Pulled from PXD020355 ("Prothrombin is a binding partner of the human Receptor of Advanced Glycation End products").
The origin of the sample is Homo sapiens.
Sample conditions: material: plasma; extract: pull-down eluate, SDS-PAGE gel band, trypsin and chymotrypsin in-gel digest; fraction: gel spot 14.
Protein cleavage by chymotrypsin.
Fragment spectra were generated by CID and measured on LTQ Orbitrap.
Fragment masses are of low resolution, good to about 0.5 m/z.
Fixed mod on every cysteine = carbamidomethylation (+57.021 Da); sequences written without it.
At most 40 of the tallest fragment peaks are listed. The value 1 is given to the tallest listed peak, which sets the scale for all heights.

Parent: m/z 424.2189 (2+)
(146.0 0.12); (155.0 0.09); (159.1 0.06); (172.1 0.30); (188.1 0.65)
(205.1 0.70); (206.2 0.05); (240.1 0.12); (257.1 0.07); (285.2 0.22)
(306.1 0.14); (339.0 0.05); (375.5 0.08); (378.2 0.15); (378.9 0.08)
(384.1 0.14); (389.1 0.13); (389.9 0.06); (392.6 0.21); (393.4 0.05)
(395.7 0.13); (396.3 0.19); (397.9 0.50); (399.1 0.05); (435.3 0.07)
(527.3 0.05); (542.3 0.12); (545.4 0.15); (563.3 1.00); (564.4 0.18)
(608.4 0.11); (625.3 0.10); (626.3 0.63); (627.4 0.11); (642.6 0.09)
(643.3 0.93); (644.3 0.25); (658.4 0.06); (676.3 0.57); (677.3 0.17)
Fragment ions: 155.0 b2-NH3 | 159.1 W immonium | 172.1 b2 | 205.1 y1 | 257.1 a3 | 285.2 b3 | 306.1 y2 | 395.7 y6^2+ | 435.3 y3 | 542.3 b5 | 563.3 y4 | 564.4 y4 isotope | 625.3 b6-H2O | 626.3 b6-NH3 | 627.4 b6-NH3 isotope | 643.3 b6 | 644.3 b6 isotope | 658.4 y5-H2O | 676.3 y5 | 677.3 y5 isotope
Candidate: GNLKETW (prob. 99%)
Mods: none; Elemental formula: C38H58N10O12; Theoretical neutral mass: 846.4236 Da; Share of listed intensity explained: 66%; Protein: Prothrombin (F2, P00734); Precursor neutral mass: 846.423 Da; Stretches of unproven order: none